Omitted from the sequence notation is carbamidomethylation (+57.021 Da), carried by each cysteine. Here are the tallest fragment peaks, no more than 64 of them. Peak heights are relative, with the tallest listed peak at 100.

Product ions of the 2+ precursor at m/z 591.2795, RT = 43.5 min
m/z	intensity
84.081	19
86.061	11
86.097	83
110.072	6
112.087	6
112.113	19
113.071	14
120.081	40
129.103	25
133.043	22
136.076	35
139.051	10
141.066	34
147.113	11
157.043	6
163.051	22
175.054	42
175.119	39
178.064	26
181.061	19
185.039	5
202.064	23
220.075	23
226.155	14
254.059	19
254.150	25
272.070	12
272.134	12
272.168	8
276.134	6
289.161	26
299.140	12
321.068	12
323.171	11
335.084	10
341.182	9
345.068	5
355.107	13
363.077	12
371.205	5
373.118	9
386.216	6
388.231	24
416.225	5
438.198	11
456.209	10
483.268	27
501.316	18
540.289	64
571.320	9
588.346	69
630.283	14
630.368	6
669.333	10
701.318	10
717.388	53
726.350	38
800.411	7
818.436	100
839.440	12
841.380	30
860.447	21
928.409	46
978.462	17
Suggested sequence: (+26.02)-GGLSDGEGPPGGR, probability 85%
Mods: an acetaldehyde adduct on the N-terminus
Precursor error: -2.4 ppm
Matched intensity: 38%
Bond coverage: 10 of 12
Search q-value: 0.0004
From protein: Synaptic vesicle glycoprotein 2A (Sv2a, Q9JIS5)
Observed mass: 1180.544 Da
Residues the ladder does not order: G1-G2
Ions assigned:
- immonium L/I, 86.097
- immonium R-NH3, 112.087
- a2, 113.071
- b2, 141.066
- y1, 175.119
- a3, 226.155
- b3, 254.150
- y3-NH3, 272.134
- y3, 289.161
- b4-H2O, 323.171
- b4, 341.182
- y4, 386.216
- b5-H2O, 438.198
- b5, 456.209
- y5, 483.268
- y6, 540.289
- y7, 669.333
- y8, 726.350
- y9, 841.380
- y10, 928.409

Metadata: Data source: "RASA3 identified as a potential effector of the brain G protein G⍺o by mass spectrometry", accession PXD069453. This one is from Mus musculus. Sample conditions: material: whole brain lysate immunoprecipitate; treatment: anti-Gαo IP, GTPγS; dose: 100 µM nucleotide; extract: gel plug in-gel tryptic digest. Enzyme: trypsin. Measurements were performed with Q Exactive Plus as the instrument.